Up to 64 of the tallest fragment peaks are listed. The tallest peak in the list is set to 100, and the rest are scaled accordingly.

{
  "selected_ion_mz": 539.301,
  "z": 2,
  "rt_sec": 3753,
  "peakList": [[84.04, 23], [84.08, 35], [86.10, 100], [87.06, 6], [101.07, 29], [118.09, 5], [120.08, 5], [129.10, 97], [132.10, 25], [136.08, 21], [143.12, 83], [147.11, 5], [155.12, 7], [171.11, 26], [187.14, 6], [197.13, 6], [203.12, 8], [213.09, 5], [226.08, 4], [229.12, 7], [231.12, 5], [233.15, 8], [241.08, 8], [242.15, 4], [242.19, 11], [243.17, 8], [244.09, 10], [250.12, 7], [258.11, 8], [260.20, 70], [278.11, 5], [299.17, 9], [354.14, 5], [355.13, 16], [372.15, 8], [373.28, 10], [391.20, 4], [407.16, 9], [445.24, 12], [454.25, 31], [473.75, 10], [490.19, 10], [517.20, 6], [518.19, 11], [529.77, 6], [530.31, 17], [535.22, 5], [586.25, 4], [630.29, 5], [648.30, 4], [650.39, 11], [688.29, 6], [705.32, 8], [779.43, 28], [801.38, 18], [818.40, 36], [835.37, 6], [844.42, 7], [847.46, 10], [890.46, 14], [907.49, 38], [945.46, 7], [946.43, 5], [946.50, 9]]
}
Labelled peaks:
84.04 → imm(E-H2O)
84.08 → imm(K-NH3)
86.10 → imm(L/I)
87.06 → imm(N)
101.07 → imm(Q)
132.10 → y1
136.08 → imm(Y)
143.12 → a2
171.11 → b2
226.08 → internal EN-H2O
242.15 → internal LQ
242.19 → y2-H2O
243.17 → y2-NH3
244.09 → internal EN
250.12 → internal NY-CO
258.11 → internal QE
260.20 → y2
278.11 → internal NY
299.17 → b3
354.14 → internal QEN-H2O
372.15 → internal QEN
373.28 → y3
391.20 → internal NYI
407.16 → internal ENY
445.24 → y7-H2O 2+
454.25 → y7 2+
473.75 → b8 2+
535.22 → internal QENY
650.39 → y5
688.29 → b6-NH3
705.32 → b6
779.43 → y6
801.38 → b7-NH3
818.40 → b7
890.46 → y7-NH3
907.49 → y7
946.50 → b8
Hits:
1) GLQENYIKI - 99%
Modifications: none | Chemical formula: C49H80N12O15 | Monoisotopic mass: 1076.5866 Da | Backbone bonds with an ion: 6 of 8 | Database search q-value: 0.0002 | Protein: NEDD8 ultimate buster 1 (NUB1, Q9Y5A7) | Residues: 121-129 | Observed mass: 1076.587 Da

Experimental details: The sample was taken from Homo sapiens. Sample conditions: run type: fraction series; strain: SK-N-MC expressing HLA-A*02:01; material: cells; health: Ewing sarcoma; treatment: interferon gamma; dose: 100 IU/mL; time: 24 h; extract: HLA class I peptides (bb7.2 immunoprecipitation); fraction: 1. Digestion protocol: none (no protease). Mass spectrometer: Orbitrap Fusion. Fragmentation method: HCD.